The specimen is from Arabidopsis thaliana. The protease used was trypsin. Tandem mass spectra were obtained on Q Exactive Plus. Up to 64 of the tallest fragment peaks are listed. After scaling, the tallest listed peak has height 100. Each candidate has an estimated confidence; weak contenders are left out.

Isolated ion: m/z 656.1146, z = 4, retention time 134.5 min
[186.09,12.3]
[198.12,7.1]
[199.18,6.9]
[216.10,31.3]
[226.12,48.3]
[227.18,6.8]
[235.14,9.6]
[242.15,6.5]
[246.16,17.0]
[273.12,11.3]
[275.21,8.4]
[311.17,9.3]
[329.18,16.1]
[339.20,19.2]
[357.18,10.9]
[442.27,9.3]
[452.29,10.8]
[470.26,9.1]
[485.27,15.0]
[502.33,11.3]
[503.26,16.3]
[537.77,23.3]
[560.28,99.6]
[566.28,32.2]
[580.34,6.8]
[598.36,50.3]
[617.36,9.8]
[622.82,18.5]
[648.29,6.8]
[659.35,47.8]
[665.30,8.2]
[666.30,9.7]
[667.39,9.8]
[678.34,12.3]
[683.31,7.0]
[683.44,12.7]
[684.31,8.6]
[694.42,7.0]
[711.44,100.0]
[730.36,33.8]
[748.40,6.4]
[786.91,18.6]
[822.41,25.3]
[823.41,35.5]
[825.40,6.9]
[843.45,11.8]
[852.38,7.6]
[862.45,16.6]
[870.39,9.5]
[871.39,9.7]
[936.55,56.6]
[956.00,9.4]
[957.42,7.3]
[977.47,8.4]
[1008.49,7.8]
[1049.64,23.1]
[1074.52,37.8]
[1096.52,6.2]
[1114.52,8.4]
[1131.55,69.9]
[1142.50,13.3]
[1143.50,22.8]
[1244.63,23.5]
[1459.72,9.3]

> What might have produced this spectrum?
- KLQDILPQIISQLGPDNMDNLKK (prob. 0.99)

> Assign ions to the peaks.
  275.21 y_2 +KK
  502.33 y_4 +NL
  617.36 y_5 +D
  748.40 y_6 +M
  862.45 y_7 +N
  977.47 y_8 +D
  1074.52 y_9 +P
  537.77 y_9^2
  1131.55 y_10 +G
  566.28 y_10^2
  1244.63 y_11 +L
  622.82 y_11^2
  1459.72 y_13 +SQ
  730.36 y_13^2
  786.91 y_14^2 +I
  843.45 y_15^2 +I
  956.00 y_17^2 +PQ
  485.27 b_4
  598.36 b_5 +I
  711.44 b_6 +L
  936.55 b_8 +PQ
  1049.64 b_9 +I
  1114.52 y_10-17
  678.34 y_12-17^2
  580.34 b_5-18
  683.44 a_6
  198.12 internal PQ-28
  199.18 internal IL-28
  216.10 internal SQ
  226.12 internal PQ
  227.18 internal IL
  242.15 internal LQ
  311.17 internal ISQ-18
  329.18 internal ISQ
  339.20 internal LPQ
  357.18 internal LQD
  442.27 internal QIIS
  452.29 internal ILPQ
  470.26 internal LQDI
Likely interfering peptide: NAHSATTWSGQYVGGAEAR (3+), giving b_2 186.09, y_2 246.16, y_5 503.26, y_6 560.28, y_7 659.35, b_7 683.31, y_8 822.41